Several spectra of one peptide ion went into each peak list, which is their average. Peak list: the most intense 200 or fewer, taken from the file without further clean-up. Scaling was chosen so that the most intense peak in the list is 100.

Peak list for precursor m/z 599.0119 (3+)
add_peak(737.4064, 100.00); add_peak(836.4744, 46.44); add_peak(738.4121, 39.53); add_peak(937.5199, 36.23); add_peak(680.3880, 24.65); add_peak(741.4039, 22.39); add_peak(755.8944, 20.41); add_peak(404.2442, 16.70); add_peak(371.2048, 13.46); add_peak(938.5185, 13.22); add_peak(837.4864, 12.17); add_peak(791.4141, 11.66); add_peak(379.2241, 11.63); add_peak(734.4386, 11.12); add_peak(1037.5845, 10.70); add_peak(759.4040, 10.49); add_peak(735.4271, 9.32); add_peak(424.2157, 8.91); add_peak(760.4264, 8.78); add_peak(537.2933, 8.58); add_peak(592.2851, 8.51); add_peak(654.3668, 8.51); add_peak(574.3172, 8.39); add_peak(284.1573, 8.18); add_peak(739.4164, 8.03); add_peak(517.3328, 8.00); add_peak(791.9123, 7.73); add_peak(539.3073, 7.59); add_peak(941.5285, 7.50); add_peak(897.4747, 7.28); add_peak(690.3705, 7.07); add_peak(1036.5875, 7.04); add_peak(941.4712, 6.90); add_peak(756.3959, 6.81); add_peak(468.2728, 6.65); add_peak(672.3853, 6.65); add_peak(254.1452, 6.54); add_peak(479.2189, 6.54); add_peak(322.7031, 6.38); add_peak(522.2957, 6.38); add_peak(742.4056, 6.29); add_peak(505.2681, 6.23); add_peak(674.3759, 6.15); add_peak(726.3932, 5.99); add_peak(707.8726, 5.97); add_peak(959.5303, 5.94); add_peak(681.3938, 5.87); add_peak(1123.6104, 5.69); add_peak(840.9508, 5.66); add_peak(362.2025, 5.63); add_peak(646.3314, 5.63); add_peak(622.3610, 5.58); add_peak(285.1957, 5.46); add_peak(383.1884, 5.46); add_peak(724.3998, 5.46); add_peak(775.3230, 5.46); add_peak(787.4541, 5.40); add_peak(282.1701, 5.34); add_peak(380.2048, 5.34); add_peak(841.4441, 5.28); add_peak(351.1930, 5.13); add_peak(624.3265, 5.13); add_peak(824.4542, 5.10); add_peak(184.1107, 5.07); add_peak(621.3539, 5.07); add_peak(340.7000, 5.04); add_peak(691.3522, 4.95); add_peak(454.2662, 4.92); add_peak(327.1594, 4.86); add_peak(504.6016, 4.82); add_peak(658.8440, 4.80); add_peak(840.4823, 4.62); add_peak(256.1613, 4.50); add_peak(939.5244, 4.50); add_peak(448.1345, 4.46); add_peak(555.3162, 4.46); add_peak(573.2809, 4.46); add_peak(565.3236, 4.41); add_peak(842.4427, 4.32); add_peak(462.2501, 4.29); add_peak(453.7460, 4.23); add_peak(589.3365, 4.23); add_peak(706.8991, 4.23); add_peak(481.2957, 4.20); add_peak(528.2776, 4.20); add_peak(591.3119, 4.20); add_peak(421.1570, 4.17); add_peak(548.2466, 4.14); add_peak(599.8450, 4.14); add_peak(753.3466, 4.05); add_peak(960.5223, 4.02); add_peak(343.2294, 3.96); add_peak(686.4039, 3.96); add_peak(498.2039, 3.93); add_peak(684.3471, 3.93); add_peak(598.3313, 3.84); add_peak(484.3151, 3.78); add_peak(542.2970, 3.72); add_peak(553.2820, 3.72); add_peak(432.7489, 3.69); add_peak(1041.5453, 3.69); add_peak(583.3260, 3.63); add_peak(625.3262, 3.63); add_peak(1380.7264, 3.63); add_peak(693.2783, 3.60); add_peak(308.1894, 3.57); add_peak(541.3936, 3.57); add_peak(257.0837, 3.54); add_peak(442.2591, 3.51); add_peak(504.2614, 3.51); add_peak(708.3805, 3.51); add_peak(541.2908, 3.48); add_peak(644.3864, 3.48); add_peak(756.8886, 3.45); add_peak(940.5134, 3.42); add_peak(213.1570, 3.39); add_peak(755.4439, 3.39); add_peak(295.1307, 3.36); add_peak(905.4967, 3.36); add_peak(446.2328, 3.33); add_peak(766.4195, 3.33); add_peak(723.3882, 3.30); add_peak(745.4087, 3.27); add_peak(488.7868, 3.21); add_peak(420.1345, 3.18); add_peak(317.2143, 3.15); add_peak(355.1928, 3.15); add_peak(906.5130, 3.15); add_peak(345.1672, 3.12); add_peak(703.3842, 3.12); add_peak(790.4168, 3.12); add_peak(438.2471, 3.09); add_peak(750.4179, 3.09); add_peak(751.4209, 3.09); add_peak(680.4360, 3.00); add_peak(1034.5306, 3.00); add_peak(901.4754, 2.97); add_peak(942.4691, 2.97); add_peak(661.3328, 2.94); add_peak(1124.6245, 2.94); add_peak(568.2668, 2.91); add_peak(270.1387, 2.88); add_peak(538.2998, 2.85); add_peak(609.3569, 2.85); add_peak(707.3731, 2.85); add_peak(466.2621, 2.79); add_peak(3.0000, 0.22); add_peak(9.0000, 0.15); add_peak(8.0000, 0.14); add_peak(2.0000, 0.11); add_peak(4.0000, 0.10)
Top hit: LSTISAVSVTVGYLSGIK - confident
Mods: none | Elemental formula: C81H139N19O26 | Matched intensity: 43% | Backbone bonds with an ion: 10 of 17
Peak labels:
y7: 737.4064
y8: 836.4744
y7 13C: 738.4121
y9: 937.5199
y6: 680.3880
b8-H2O: 741.4039
y4: 404.2442
y9 13C: 938.5185
y8 13C: 837.4864
b8: 759.4040
b7-H2O: 654.3668
b3-H2O: 284.1573
y7 13C2: 739.4164
y5: 517.3328
b10-H2O: 941.5285
y10: 1036.5875
b7: 672.3853
b8-H2O 13C: 742.4056
b10: 959.5303
y6 13C: 681.3938
y11: 1123.6104
y6^2: 340.7000
b9-H2O: 840.4823
y9 13C2: 939.5244
b6-H2O: 555.3162
b10 13C: 960.5223
y14: 1380.7264
a7: 644.3864
y9 13C3: 940.5134
y3: 317.2143
internal SAVS: 345.1672
y11 13C: 1124.6245

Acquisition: Sample: Zea mays. Ion dissociation was performed by CID.